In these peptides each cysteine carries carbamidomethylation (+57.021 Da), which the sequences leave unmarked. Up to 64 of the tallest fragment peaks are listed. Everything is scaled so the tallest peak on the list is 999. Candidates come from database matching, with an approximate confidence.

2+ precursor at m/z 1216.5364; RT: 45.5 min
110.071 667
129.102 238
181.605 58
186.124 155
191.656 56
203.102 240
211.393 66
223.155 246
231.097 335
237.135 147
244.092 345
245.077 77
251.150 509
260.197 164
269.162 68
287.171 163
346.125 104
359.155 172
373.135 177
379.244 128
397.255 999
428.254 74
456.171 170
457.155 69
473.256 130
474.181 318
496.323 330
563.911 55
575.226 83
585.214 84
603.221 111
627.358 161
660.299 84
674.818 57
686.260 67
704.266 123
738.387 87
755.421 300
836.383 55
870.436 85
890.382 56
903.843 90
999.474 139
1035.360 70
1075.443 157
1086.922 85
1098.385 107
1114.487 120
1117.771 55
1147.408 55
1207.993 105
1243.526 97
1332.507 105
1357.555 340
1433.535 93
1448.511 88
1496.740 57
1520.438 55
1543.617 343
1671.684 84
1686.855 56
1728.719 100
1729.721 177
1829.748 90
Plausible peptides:
* TEQDETGKWNEDEDQMVHLK [99%]
Formula: C101H154N28O40S
Precursor mass error: -0.6 ppm
Intensity explained: 72%
Backbone bonds with an ion: 14 of 19
Protein: Dihydropyrimidine dehydrogenase [NADP(+)] (DPYD, Q12882)
Species: Homo sapiens
Neutral mass: 2431.058 Da
What each peak is:
397.255,y3
110.071,immonium H
251.150,internal HL
244.092,internal QD
231.097,b2
496.323,y4
474.181,b4
755.421,y6
223.155,internal HL-CO
203.102,a2
129.102,y1-H2O
373.135,internal EQD
359.155,b3
456.171,b4-H2O
260.197,y2
287.171,internal TGK
627.358,y5
1075.443,b9
186.124,internal GK
237.135,internal VH
999.474,y8
379.244,y3-H2O
704.266,b6
603.221,b5
1207.993,p-NH3 2+
346.125,internal DET
738.387,y6-NH3
1086.922,b18 2+
870.436,y7
585.214,b5-H2O
575.226,a5
245.077,internal DE
457.155,b4-NH3
686.260,b6-H2O
836.383,y13 2+

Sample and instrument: The biological material was derived from Homo sapiens. Recorded for this sample: clinical group: histologically normal; time: adult; material: CD8+ T cells; extract: basic reversed-phase peptide fractionation; method: basic reversed-phase fractionation, LTQ Orbitrap Elite; fraction: 18. The peptides result from digestion with trypsin. These are HCD spectra.